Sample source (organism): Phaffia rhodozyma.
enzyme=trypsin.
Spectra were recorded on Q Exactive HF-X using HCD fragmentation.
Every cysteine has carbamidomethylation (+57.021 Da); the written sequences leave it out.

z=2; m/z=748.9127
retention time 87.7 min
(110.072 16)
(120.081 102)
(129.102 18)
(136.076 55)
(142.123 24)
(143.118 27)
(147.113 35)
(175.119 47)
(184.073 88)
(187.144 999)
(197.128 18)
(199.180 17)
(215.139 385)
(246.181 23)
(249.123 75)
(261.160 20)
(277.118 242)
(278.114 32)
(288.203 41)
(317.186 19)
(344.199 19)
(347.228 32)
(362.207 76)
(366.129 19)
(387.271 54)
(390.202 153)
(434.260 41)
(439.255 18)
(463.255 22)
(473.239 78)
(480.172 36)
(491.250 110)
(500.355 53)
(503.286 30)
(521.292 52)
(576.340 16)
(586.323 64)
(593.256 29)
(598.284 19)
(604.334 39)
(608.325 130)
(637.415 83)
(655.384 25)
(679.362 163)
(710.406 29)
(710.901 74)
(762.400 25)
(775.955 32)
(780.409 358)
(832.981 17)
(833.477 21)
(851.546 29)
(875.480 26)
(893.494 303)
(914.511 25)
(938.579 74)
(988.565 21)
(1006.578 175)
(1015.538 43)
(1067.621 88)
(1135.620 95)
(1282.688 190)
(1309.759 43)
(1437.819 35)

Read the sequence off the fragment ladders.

Precursor record: m/z 748.9127 | charge 2+ | neutral mass 1495.811 Da.

The y series is read from the C-terminus and starts from water plus a proton (19.018):
y1 147.113: +128.095 = K
y2 246.181: +99.068 = V
y3 347.228: +101.047 = T
y4 434.260: +87.032 = S
y5 521.292: +87.032 = S
y6 608.325: +87.033 = S
y7 679.362: +71.037 = A
y8 780.409: +101.047 = T
y9 893.494: +113.085 = L/I
y10 1006.578: +113.084 = L/I
y11 1135.620: +129.042 = E
y12 1282.688: +147.068 = F
Mass difference, last y ion to MH+: 214.13 = a gap, perhaps L/I + T

b ladder as read from the N-terminus, with a proton (1.007) as the base:
b2 215.139: +214.132 = a gap, perhaps L/I + T
b3 362.207: +147.068 = F
b4 491.250: +129.043 = E
b5 604.334: +113.084 = L/I

What the steps support is [214.132]FELLTASSSTVK; they leave the rest open. L is written for L/I.

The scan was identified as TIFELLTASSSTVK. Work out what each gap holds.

214.132: TI, 214.132 by calculation
Whole peptide: calculated 1495.813 Da, measured 1495.811.

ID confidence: almost certain
Peak identities: imm F (120.081); y1-H2O (129.102); y1 (147.113); a2 (187.144); b2-H2O (197.128); b2 (215.139); y2 (246.181); int. FE-CO (249.123); int. IF (261.160); int. FE (277.118); b3-H2O (344.199); y3 (347.228); b3 (362.207); int. IFE (390.202); y4 (434.260); a4 (463.255); b4-H2O (473.239); b4 (491.250); y5-H2O (503.286); y5 (521.292); a5 (576.340); b5-H2O (586.323); b5 (604.334); y6 (608.325); y7 (679.362); y8-H2O (762.400); y8 (780.409); y9-H2O (875.480); y9 (893.494); y10-H2O (988.565); y10 (1006.578); y11 (1135.620); y12 (1282.688)